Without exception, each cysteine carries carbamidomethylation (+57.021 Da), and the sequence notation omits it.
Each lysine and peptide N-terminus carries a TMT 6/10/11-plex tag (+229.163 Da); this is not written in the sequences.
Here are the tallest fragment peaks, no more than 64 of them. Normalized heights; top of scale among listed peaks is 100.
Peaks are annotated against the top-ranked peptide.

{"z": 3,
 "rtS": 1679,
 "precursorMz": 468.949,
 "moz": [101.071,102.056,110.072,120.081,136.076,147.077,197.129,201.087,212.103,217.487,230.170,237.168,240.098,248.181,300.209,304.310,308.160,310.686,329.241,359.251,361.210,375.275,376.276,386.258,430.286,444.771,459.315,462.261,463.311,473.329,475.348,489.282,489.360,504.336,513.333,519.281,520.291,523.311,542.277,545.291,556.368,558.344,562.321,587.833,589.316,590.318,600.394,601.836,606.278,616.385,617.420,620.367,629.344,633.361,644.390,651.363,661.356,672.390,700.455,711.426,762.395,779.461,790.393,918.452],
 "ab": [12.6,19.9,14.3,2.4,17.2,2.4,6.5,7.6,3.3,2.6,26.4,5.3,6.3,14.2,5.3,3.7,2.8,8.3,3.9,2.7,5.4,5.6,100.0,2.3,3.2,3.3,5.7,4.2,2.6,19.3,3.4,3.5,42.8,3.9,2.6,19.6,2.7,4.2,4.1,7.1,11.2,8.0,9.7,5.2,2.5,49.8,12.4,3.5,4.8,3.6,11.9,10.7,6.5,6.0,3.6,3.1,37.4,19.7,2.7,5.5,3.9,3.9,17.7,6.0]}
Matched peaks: 101.07 = Imm-Q; 230.17 = whole tag; 310.69 = y3^2+; 329.24 = b1; 359.25 = y1-17; 376.28 = y1; 430.29 = b2; 459.32 = y2-64; 523.31 = y2; 556.37 = y3-64; 558.34 = b3; 620.37 = y3; 644.39 = a4; 672.39 = b4
Best candidate: VTQNLPM[Oxidation]K (0.99)
PTMs: oxidation on M7
Matched intensity: 33%
Bond coverage: 7 of 7
Stretches of unproven order: none

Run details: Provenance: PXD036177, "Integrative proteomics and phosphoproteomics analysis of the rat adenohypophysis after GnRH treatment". Taxon: Rattus norvegicus. The sample was digested using trypsin. Instrument: Q Exactive HF; fragmentation: HCD.